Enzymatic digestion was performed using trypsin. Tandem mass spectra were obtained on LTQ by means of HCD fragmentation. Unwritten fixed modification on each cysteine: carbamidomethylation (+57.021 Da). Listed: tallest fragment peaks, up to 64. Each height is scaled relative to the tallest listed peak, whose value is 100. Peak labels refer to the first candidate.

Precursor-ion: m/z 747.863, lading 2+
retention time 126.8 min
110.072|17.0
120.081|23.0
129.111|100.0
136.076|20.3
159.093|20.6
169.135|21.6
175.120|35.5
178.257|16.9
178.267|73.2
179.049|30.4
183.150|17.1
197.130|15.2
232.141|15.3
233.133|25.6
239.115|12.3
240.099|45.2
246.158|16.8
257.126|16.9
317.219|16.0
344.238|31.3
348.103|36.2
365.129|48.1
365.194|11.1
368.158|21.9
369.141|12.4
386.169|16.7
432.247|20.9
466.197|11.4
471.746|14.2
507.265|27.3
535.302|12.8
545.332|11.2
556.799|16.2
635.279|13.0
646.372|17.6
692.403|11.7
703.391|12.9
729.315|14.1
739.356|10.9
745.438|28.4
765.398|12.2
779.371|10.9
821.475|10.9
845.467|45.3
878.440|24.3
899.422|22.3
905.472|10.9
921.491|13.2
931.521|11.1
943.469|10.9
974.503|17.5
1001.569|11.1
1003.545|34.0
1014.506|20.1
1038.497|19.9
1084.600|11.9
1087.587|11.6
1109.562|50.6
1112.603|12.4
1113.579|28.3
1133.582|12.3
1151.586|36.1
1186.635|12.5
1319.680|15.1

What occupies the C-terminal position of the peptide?
It is cysteine (C).

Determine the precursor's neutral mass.
M = (m/z − 1.00728) × 2 = 1493.711 Da.

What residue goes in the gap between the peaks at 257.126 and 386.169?
The peaks are 129.043 apart, matching glutamate (E) with residue mass 129.043.

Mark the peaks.
1109.562: y10, 365.129: y2, 240.099: b2-NH3, 179.049: y1, 1113.579: b11-NH3, 507.265: b10-H2O++, 899.422: y8, 368.158: b3-H2O, 159.093: Imm-W, 1014.506: b10-NH3, 110.072: Imm-H, 257.126: b2, 386.169: b3, 556.799: b11-H2O++, 471.746: b9-H2O++, 729.315: y6, 369.141: b3-NH3, 239.115: b2-H2O, 466.197: b4-NH3, 365.194: GLGH internal, 943.469: b9-NH3, 739.356: precursor-NH3++

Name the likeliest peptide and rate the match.
QQEPLGLGHAVWC
How sure: 0.99

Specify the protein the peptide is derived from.
UTP--glucose-1-phosphate uridylyltransferase (exoN, Q2K4B9), residues 108 to 120.

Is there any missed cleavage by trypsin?
Count: 0.